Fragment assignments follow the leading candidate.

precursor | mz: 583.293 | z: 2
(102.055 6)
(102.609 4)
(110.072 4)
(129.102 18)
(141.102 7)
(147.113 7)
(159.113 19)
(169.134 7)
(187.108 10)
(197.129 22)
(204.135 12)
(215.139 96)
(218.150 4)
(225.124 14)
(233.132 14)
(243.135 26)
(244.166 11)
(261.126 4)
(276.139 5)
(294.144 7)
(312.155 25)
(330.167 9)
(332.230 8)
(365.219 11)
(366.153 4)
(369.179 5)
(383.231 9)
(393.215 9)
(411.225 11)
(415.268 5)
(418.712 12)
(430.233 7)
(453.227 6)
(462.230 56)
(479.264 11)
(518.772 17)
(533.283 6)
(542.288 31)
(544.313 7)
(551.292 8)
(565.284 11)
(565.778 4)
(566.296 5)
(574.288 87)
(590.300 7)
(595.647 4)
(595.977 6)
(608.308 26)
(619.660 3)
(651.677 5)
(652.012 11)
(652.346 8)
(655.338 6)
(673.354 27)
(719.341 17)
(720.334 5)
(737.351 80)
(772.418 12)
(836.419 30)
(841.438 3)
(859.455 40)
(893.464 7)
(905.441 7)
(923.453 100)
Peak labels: 923.453 is y8+, 215.139 is a2+, 574.288 is precursor-H2O++, 737.351 is y6+, 462.230 is y8++, 859.455 is y8-CH4SO+, 836.419 is y7+, 673.354 is y6-CH4SO+, 608.308 is y5+, 243.135 is b2+, 312.155 is b3-H2O+, 129.102 is y1-H2O+, 719.341 is y6-H2O+, 518.772 is y9++, 225.124 is b2-H2O+, 418.712 is y7++, 772.418 is y7-CH4SO+, 204.135 is y2+, 479.264 is y4+, 411.225 is b4-H2O+, 187.108 is y2-NH3+, 330.167 is b3+, 551.292 is precursor-CH4SO++, 332.230 is y3+, 544.313 is y5-CH4SO+, 590.300 is y5-H2O+, 905.441 is y8-H2O+, 147.113 is y1+, 430.233 is y8-CH4SO++, 453.227 is y8-H2O++, 102.055 is a1+, 276.139 is internal M(ox)K, 415.268 is y4-CH4SO+, 369.179 is y6++
Likeliest peptide: ELSVEEM(ox)KGK (99%)
PTMs: oxidation on M7
Monoisotopic mass: 1164.5696 Da
Share of listed intensity explained: 77%
Cleavages seen: 9 of 9
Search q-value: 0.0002
Protein: Large ribosomal subunit protein uL29 (rpl29, Q6LXE6)
Taxon: Methanococcus maripaludis
Precursor neutral mass: 1164.571 Da

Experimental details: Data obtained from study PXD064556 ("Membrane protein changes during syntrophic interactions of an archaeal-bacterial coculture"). Species listed for the study: Nitratidesulfovibrio vulgaris str. Hildenborough and Methanococcus maripaludis S2. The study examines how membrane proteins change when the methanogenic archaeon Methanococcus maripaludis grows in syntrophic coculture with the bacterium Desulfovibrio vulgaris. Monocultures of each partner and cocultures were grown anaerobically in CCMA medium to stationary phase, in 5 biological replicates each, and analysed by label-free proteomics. Proteolytic enzyme: trypsin. Fragment spectra were generated by HCD and measured on Orbitrap Exploris 480.